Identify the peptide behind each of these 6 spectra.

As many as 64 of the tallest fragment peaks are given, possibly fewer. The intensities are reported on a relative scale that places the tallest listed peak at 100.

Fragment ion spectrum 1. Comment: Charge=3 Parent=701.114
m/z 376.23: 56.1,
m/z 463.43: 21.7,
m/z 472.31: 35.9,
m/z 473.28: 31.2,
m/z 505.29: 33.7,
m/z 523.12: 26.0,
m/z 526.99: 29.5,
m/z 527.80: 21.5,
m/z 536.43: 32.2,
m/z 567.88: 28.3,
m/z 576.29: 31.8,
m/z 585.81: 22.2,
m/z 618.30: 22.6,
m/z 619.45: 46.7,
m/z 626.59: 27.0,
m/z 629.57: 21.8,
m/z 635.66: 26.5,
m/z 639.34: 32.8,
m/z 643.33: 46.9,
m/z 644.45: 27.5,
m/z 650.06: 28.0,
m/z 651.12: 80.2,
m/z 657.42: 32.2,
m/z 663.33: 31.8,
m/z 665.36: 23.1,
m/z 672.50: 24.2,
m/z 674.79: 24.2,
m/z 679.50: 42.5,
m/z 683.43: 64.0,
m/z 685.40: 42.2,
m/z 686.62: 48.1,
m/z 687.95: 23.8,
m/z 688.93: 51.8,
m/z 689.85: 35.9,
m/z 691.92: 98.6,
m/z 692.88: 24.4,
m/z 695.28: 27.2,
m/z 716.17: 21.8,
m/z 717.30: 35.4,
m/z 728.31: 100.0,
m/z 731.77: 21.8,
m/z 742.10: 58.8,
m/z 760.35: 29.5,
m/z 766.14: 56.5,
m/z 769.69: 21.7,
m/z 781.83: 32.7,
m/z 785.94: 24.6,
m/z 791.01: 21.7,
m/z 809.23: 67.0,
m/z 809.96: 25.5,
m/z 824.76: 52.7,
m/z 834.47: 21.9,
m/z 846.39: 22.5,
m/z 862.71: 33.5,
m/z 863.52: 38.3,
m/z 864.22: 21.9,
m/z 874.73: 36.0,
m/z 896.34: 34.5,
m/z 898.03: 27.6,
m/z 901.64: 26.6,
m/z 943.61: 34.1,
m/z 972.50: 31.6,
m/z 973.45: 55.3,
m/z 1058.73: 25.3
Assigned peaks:
- y1 +K(tmt), 376.23
- y3 +IK(tmt), 846.39
- y4 +P, 943.61
- b5, 683.43
- b7 +FA, 901.64
- b11 2+, 685.40
- b12 2+ +K(tmt), 863.52
- b5-H2O, 665.36
- prec-H2O 3+, 695.28
Assignment: (tmt)-GVLLAFAEQPIK(tmt)K(tmt)
How sure: 0.90
Runners-up: none

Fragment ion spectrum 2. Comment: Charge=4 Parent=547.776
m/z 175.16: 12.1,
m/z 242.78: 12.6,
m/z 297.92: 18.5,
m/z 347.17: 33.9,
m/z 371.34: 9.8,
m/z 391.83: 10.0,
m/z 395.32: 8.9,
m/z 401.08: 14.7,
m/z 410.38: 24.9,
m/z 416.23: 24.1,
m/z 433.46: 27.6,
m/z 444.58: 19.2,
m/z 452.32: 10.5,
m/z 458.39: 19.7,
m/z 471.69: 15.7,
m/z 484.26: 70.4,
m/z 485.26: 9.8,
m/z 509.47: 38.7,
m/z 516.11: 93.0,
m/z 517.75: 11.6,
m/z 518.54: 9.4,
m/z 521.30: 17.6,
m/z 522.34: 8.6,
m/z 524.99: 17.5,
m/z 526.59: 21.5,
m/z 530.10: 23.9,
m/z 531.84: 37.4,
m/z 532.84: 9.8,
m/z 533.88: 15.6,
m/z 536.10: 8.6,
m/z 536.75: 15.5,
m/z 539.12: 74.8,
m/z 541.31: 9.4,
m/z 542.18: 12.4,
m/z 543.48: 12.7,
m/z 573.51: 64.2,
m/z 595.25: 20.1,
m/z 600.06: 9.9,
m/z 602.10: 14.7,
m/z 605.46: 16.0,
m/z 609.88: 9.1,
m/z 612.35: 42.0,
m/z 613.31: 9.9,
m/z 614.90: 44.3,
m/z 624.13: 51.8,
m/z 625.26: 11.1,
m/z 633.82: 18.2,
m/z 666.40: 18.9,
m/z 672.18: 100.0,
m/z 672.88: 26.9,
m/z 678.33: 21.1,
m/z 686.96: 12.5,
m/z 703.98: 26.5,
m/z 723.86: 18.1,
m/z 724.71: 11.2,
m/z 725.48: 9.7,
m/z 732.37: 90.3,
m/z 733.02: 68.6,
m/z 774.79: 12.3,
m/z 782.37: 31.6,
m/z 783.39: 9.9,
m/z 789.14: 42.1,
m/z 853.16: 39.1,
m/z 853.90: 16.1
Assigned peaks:
- y1 +R, 175.16
- y3 +GD, 347.17
- y4 +H, 484.26
- y5 +Q, 612.35
- y7 +GL, 782.37
- y8 2+ +C(cam), 471.69
- b5 2+, 371.34
- b7 2+ +FE, 509.47
- b8 2+ +Q, 573.51
- b9 2+ +T, 624.13
- b10 2+ +C(cam), 703.98
- b11 2+ +G, 732.37
- b12 2+ +L, 789.14
- b13 2+ +Q, 853.16
- b16 3+ +HGD, 672.18
- y5-NH3, 595.25
- b14 3+ or b9-H2O 2+, 614.90
- prec-H2O 4+, 543.48
- y4 M+1, 485.26
- y5 M+1, 613.31
- y7 M+1, 783.39
Assignment: (tmt)-RAANVFEQTC(cam)GLQHGDR
How sure: 0.99
Runners-up: none

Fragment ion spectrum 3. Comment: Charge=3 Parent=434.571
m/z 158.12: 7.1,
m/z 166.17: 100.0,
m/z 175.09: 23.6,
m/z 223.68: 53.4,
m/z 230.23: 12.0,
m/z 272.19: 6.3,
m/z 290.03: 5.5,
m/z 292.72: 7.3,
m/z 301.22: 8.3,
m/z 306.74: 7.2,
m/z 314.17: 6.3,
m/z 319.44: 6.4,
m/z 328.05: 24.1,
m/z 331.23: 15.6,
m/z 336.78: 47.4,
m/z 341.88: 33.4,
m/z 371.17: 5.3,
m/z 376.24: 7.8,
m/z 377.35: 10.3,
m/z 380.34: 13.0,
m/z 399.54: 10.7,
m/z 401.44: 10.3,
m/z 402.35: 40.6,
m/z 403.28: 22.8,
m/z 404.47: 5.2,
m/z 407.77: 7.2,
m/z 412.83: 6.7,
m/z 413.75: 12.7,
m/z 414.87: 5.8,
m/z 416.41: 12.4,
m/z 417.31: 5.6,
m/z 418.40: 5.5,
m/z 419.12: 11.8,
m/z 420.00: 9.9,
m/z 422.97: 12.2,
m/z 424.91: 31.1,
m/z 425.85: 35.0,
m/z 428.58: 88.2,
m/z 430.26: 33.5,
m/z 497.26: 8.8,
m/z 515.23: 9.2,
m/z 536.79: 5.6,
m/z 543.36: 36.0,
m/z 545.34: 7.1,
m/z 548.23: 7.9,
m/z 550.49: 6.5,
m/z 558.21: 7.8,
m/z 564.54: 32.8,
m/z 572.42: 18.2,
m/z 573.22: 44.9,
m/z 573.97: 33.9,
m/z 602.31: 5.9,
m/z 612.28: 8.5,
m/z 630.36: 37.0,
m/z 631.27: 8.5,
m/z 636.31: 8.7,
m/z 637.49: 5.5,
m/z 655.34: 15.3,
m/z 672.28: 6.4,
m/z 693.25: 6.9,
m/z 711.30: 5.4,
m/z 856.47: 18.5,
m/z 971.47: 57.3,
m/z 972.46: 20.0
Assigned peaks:
- y1 +R, 175.09
- y2 +R, 331.23
- y2 2+, 166.17
- y3 2+ +D, 223.68
- y5 +PE, 672.28
- y5 2+, 336.78
- y6 2+ +S, 380.34
- b1 +(tmt)-A, 301.22
- b2 +E, 430.26
- b3 +L, 543.36
- b4 +S, 630.36
- b6 +PE, 856.47
- b7 +D, 971.47
- b8 2+ +R, 564.54
- y1-NH3, 158.12
- y2-NH3, 314.17
- y5-NH3, 655.34
- y6-H2O 2+, 371.17
- b4-H2O 2+, 306.74
- a2, 402.35
- b4 M+1, 631.27
- b7 M+1, 972.46
Assignment: (tmt)-AELSPEDRR
How sure: 0.99
Runners-up: none

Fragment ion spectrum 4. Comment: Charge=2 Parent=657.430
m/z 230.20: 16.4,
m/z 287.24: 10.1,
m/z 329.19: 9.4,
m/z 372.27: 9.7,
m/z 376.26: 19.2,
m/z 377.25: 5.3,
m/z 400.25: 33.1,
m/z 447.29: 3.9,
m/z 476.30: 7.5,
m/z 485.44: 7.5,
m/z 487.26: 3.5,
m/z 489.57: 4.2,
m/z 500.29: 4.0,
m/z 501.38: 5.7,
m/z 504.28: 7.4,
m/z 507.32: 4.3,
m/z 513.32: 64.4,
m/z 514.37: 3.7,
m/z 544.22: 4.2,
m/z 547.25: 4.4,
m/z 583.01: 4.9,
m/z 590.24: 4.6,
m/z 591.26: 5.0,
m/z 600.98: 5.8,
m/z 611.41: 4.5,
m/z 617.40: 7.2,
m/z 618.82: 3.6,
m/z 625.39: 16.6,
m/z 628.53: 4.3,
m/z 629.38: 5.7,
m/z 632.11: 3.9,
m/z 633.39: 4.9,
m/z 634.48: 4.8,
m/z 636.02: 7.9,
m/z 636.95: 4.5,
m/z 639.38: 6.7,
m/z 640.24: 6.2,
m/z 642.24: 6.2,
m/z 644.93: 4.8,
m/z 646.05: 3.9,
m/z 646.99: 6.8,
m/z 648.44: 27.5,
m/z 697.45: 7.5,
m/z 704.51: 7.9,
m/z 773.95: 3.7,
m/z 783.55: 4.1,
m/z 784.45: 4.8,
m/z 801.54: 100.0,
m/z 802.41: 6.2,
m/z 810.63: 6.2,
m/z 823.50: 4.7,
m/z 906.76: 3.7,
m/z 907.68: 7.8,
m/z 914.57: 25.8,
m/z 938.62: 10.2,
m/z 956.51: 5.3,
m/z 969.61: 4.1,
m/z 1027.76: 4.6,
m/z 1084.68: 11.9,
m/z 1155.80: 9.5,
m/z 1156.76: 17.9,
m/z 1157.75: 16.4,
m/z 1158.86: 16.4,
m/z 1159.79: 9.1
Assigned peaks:
- y1 +K(tmt), 376.26
- y2 +Q, 504.28
- y3 +L, 617.40
- y4 +S, 704.51
- y5 +P, 801.54
- y6 +L, 914.57
- y7 +I, 1027.76
- b1 +(tmt)-G, 287.24
- b2 +I, 400.25
- b3 +L, 513.32
- b5 +PS, 697.45
- b6 +L, 810.63
- b7 +Q, 938.62
- y2-NH3, 487.26
- y5-H2O, 783.55
- y5-NH3, 784.45
- a2, 372.27
- a3, 485.44
- prec-H2O 2+, 648.44
- y1 M+1, 377.25
- y5 M+1, 802.41
Assignment: (tmt)-GILPSLQK(tmt)
How sure: 0.99
Runners-up: none

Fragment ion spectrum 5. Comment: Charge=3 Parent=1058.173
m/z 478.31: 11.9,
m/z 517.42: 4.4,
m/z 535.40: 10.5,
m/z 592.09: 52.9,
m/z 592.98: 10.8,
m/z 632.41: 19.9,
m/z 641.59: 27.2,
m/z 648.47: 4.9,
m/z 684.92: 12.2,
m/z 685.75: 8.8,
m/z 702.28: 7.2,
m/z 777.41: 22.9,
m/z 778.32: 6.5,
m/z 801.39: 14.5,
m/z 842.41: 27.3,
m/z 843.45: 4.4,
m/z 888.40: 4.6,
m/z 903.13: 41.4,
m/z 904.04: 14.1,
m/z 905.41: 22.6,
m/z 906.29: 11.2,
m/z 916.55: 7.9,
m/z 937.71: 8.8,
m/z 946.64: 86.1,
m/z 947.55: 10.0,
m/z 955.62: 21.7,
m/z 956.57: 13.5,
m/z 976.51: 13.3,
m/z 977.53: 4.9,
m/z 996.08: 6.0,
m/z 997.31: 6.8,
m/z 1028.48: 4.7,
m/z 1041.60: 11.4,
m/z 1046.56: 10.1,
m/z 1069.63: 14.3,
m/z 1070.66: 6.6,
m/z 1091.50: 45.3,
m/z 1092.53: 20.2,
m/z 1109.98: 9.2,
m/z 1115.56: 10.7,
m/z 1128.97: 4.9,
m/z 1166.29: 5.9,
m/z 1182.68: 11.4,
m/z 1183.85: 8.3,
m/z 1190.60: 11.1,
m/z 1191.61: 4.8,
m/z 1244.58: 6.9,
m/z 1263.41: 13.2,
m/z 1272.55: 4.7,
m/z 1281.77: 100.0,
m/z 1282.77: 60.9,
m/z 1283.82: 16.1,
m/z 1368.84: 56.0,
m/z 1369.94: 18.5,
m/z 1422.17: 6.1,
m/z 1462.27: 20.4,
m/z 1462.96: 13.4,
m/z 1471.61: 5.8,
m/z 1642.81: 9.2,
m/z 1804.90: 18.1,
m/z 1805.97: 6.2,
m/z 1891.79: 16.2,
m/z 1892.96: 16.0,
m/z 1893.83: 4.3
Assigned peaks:
- y6, 648.47
- y7 +E, 777.41
- y8 +Q, 905.41
- y9 +A, 976.51
- y10 +D, 1091.50
- y11 +V, 1190.60
- y16, 1804.90
- y16 2+, 903.13
- y17 +S, 1891.79
- y17 2+, 946.64
- y18 2+ +V, 996.08
- y20 2+ +NL, 1109.98
- y21 2+ +L, 1166.29
- b3 +(tmt)-ASE, 517.42
- b4 +D, 632.41
- b6 +PL, 842.41
- b7 +L, 955.62
- b7 2+, 478.31
- b8 +N, 1069.63
- b8 2+, 535.40
- b9 +L, 1182.68
- b9 2+, 592.09
- b10 +V, 1281.77
- b10 2+, 641.59
- b11 +S, 1368.84
- b11 2+, 684.92
- b21 2+, 1263.41
- y8-NH3, 888.40
- b25-H2O 2+, 1462.27
- b17 2+ or a8, 1041.60
- y7 M+1, 778.32
- b6 M+1, 843.45
- y8 M+1, 906.29
- b7 M+1, 956.57
- y9 M+1, 977.53
- b8 M+1, 1070.66
- y10 M+1, 1092.53
- b9 M+1, 1183.85
- y11 M+1, 1191.61
- b10 M+1, 1282.77
- b11 M+1, 1369.94
- y16 M+1, 1805.97
- y17 M+1, 1892.96
Assignment: (tmt)-ASEDPLLNLVSPLDC(cam)EVDAQEDDSVGR
How sure: 0.99
Runners-up: none

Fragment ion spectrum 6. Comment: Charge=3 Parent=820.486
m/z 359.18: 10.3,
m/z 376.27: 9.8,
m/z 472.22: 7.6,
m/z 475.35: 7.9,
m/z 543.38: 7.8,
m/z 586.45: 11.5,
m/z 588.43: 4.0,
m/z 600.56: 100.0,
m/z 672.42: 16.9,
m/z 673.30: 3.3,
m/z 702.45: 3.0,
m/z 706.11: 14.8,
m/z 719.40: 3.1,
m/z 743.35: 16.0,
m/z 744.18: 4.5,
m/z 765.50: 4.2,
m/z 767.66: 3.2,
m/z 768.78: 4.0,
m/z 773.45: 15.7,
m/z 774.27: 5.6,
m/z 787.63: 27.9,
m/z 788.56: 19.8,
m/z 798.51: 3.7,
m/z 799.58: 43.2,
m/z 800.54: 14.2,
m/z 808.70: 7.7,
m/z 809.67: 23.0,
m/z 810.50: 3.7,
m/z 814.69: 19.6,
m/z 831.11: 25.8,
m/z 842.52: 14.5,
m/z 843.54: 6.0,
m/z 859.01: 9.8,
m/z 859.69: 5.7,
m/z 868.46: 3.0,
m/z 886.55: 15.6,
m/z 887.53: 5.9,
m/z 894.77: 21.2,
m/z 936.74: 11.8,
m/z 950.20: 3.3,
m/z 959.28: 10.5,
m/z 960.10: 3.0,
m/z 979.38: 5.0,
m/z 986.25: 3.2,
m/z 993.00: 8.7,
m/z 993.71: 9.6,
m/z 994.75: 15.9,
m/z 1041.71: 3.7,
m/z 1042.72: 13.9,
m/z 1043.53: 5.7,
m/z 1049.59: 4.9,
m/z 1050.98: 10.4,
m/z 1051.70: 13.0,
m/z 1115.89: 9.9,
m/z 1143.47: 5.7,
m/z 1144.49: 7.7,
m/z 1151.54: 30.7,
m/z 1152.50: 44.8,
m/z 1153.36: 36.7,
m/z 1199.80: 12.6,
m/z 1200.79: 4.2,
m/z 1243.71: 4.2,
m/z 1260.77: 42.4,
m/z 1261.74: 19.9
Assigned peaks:
- y1 +K(tmt), 376.27
- y2 +V, 475.35
- y3 +I, 588.43
- y4 +N, 702.45
- y5 +P, 799.58
- y6 +S, 886.55
- y7 +Y, 1049.59
- y9 +PN, 1260.77
- y10 2+ +K(tmt), 809.67
- y11 2+ +V, 859.01
- y12 2+ +A, 894.77
- y13 2+ +E, 959.28
- y14 2+ +A, 994.75
- y15 2+ +L, 1050.98
- b1 +(tmt)-E, 359.18
- b2 +L, 472.22
- b3 +A, 543.38
- b4 +E, 672.42
- b5 +A, 743.35
- b6 +V, 842.52
- b7 +K(tmt), 1199.80
- b7 2+, 600.56
- b9 2+ +PN, 706.11
- b10 2+ +Y, 787.63
- b11 2+ +S, 831.11
- b13 2+ +PN, 936.74
- b14 2+ +I, 993.00
- y9-NH3, 1243.71
- y13-H2O 2+, 950.20
- prec-H2O 3+, 814.69
- b4 M+1, 673.30
- b5 M+1, 744.18
- y5 M+1, 800.54
- b6 M+1, 843.54
- y6 M+1, 887.53
- b7 M+1, 1200.79
- y9 M+1, 1261.74
Assignment: (tmt)-ELAEAVK(tmt)PNYSPNIVK(tmt)
How sure: 0.99
Runners-up: none

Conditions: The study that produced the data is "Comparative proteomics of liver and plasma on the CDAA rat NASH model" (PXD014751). The sample derives from Rattus norvegicus. The sample: strain: Han Wistar (RjHan:WI); time: 12 weeks on diet; diet: CDAA and CSAA animals mixed in one TMT plex. Digestion enzyme: trypsin. The peptide ions were fragmented by CID; the mass spectrometer was Orbitrap Fusion Lumos. Low-resolution MS/MS; allow 0.5 m/z on fragment masses.